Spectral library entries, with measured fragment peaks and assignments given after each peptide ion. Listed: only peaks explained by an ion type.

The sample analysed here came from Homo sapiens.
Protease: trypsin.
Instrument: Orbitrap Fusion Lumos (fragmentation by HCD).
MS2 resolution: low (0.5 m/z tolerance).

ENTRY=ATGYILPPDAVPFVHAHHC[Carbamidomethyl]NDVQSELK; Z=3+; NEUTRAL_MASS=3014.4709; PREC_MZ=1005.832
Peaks
[1199.37,100] "y21(2+)"
[1150.80,20] "y20(2+)"
[959.62,19] "y16(2+)"
[799.89,18] "y21(3+)"
[365.16,14] "a4"
[1256.00,13] "y22(2+)"
[1917.98,13] "y16"
[478.20,12] "a5"
[506.27,11] "b5"
[1190.46,11] "y21-H2O(2+) or y21-NH3(2+)"
[393.18,9] "b4"
[1044.76,9] "y18(2+)"
[1229.57,8] "y10"
[488.22,8] "b5-H2O"
[1366.68,7] "y11"
[1102.18,7] "y19(2+)"
[1918.87,7] "y16 M+1"
[1574.78,7] "y13"
[703.37,6] "y6"
[601.32,6] "b6-H2O"
[1437.67,5] "y12"
[1092.58,5] "y9"
[212.10,5] "b3-H2O"
[1009.15,5] "y17(2+)"
[591.37,5] "a6"
[476.25,4] "y4"
[1575.90,4] "y13 M+1"
[604.42,3] "y5"
[260.26,3] "y2"
[1230.62,3] "y10 M+1"
[1093.59,3] "y9 M+1"
Reliability: firm, 99%

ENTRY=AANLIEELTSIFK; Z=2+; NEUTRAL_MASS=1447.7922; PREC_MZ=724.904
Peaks
[1079.66,100] "y9"
[966.61,98] "y8"
[257.11,60] "b3"
[370.20,29] "b4"
[1080.53,28] "y9 M+1"
[967.63,27] "y8 M+1"
[708.40,25] "y6"
[494.35,23] "y4"
[277.13,22] "y2-NH3"
[837.46,22] "y7"
[294.16,21] "y2"
[595.37,20] "y5"
[147.00,19] "y1"
[455.24,13] "a5"
Reliability: firm, 99%